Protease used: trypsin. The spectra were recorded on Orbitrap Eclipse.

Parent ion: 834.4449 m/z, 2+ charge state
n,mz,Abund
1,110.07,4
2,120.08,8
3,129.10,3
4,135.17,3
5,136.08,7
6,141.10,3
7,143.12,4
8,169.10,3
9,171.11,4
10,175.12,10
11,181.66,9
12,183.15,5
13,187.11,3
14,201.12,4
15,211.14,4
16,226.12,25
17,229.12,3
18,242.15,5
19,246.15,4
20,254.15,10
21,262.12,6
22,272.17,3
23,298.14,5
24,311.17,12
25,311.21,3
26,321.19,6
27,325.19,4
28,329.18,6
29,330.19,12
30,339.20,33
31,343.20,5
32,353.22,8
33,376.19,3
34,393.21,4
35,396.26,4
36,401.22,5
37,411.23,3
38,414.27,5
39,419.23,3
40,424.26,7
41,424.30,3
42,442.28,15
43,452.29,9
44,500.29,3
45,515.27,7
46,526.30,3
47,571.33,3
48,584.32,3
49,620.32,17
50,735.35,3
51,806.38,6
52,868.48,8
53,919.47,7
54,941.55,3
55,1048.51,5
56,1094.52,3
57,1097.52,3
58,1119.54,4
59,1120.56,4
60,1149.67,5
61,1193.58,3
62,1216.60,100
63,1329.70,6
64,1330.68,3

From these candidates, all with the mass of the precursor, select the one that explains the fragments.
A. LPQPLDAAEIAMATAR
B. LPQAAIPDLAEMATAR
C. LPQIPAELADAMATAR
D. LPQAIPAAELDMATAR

Final answer: C, LPQIPAELADAMATAR. Matched ions (b and y): 6 for A, 4 for B, 12 for C and 5 for D.

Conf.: 99%
Ions assigned: internal PA-CO = 141.10; internal PA = 169.10; y1 = 175.12; a2 = 183.15; b2 = 211.14; internal PQ = 226.12; internal QI = 242.15; internal PAE = 298.14; a3 = 311.21; b3-H2O = 321.19; b3 = 339.20; y4-NH3 = 401.22; internal IPAE = 411.23; b4 = 452.29; y6 = 620.32; y7 = 735.35; y8 = 806.38; y9 = 919.47; y10 = 1048.51; y11 = 1119.54; y12 = 1216.60; y13 = 1329.70